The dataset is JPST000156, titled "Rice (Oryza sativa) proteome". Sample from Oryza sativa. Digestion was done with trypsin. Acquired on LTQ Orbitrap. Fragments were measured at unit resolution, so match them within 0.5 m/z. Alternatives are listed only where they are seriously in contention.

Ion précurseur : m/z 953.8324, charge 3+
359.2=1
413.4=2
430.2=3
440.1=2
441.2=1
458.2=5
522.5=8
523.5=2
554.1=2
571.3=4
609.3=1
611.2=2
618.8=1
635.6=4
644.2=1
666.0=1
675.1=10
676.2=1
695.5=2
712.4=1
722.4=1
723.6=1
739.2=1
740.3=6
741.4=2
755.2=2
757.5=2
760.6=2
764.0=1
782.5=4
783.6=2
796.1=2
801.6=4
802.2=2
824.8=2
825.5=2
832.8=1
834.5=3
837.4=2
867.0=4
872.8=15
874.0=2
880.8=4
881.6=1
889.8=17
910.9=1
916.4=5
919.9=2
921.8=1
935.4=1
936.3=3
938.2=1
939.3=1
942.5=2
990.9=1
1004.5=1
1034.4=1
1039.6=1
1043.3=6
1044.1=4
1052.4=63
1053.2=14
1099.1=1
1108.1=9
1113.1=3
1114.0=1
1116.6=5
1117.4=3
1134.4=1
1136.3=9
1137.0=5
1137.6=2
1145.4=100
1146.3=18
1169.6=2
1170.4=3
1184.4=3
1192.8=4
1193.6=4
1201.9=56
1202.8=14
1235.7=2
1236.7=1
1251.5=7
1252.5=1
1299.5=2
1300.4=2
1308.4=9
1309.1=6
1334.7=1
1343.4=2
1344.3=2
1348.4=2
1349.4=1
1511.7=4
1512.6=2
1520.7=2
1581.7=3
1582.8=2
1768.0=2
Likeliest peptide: IMNVIGEPIDEKGDITTNHFLPIHR [near certain, 99%]
Elemental formula: C127H203N35O38S; Matched intensity: 65%; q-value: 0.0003
Assignments: 458.2 (b4+); 522.5 (y4+); 523.5 (y4+ M+1); 571.3 (b5+); 635.6 (y5+); 675.1 (y11++); 740.3 (b7-NH3+); 741.4 (b7-NH3+ M+1); 757.5 (b7+); 782.5 (y6+); 783.6 (y6+ M+1); 801.6 (y21+++); 872.8 (y23+++); 889.8 (y15++); 916.4 (y24+++); 1052.4 (y18++); 1113.1 (b20++); 1136.3 (y20-H2O++); 1145.4 (y20++); 1192.8 (y21-H2O++); 1201.9 (y21++); 1235.7 (y10+); 1236.7 (y10+ M+1); 1251.5 (y22++); 1308.4 (y23++); 1343.4 (b24++); 1511.7 (b14+); 1512.6 (b14+ M+1)